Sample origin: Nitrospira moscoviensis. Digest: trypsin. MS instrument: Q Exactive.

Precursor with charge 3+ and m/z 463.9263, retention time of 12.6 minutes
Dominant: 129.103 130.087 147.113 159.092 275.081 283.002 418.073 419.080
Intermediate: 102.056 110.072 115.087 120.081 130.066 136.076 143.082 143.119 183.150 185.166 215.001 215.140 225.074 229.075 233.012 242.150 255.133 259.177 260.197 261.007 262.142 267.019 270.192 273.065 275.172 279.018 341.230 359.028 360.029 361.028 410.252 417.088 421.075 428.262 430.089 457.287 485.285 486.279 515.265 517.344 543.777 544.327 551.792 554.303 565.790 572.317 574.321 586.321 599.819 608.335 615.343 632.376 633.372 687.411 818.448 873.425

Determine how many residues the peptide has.
A total of 12 residues.

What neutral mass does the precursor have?
1388.757 Da. Working: subtract the proton mass 1.00728 from the m/z, then multiply by 3.

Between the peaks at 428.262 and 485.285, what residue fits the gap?
Measured gap 57.023 versus residue mass 57.021: a match to glycine (G).

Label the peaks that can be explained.
147.113 -> y1 +K; 260.197 -> y2 +I; 517.344 -> y4 +RT; 259.177 -> y4^2; 632.376 -> y5 +D; 818.448 -> y6 +W; 270.192 -> b2 +RL; 341.230 -> b3 +A; 428.262 -> b4 +S; 485.285 -> b5 +G; 572.317 -> b6 +S; 873.425 -> b8 +WD; 515.265 -> b9^2 +R; 565.790 -> b10^2 +T; 129.103 -> y1-H2O; 130.087 -> y1-NH3; 615.343 -> y5-NH3; 551.792 -> y10-H2O^2; 608.335 -> y11-H2O^2; 410.252 -> b4-H2O; 554.303 -> b6-H2O; 457.287 -> a5; 159.092 -> imm(W)

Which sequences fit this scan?
RLASGSWDRTIK (prob. 99%)

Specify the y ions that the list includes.
y1, y2, y4, y5 and y6.

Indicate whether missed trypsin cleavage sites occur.
The missed-cleavage count is 2, with no cut after R1 and R9.